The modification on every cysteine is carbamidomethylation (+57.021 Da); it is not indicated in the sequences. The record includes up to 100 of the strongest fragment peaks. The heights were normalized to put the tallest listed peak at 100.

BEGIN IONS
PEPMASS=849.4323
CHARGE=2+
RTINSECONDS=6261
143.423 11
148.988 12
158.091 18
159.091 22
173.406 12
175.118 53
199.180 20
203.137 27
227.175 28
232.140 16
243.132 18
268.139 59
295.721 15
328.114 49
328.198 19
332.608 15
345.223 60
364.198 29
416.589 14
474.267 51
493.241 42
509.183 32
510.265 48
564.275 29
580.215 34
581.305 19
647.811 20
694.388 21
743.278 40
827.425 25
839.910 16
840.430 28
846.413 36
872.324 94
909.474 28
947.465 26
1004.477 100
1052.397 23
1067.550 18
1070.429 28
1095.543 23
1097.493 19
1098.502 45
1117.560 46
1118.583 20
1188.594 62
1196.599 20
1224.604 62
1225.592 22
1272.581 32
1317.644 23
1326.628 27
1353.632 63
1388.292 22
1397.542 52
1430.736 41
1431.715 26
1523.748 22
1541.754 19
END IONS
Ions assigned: y1 at 175.118, y2 at 232.140, y3 at 345.223, y4 at 474.267, y7 at 846.413, y8 at 947.465, y9 at 1004.477, y10 at 1117.560, y11 at 1188.594, y12 at 1317.644, y13 at 1430.736, b2 at 268.139, b4 at 510.265, b5 at 581.305, b6 at 694.388, b9 at 909.474, b10 at 1095.543, b11 at 1224.604, b12 at 1353.632, b14 at 1523.748, y1-NH3 at 158.091, y3-NH3 at 328.198, b3-NH3 at 364.198, b4-NH3 at 493.241, b5-NH3 at 564.275, a11 at 1196.599, precursor-H2O^2+ at 840.430, internal LE at 243.132, Imm-W at 159.091
Suggested sequence: [-17.0265]-QRLEALGTGWEELGR - confident, 99%
Modified residues: cyclisation to pyroglutamate on the N-terminus
Error: -1.9 ppm
Share of listed intensity explained: 57%
Backbone bonds with an ion: 13 of 14
Neutral mass: 1696.850 Da
Order taken from the database: Q1-R2

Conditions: The sample was obtained from Homo sapiens. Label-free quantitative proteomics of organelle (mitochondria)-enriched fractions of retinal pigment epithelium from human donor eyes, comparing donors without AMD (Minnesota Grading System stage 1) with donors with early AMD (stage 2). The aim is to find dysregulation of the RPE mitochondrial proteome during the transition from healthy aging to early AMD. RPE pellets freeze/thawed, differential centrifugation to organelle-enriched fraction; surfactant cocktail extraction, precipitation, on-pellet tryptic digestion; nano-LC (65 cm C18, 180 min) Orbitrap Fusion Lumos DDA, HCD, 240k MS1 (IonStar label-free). Recorded for this sample: material: retinal pigment epithelium, organelle-enriched fraction; clinical group: no AMD (Minnesota Grading System stage 1). Proteins were cut into peptides with trypsin. Instrument used: Orbitrap Fusion Lumos.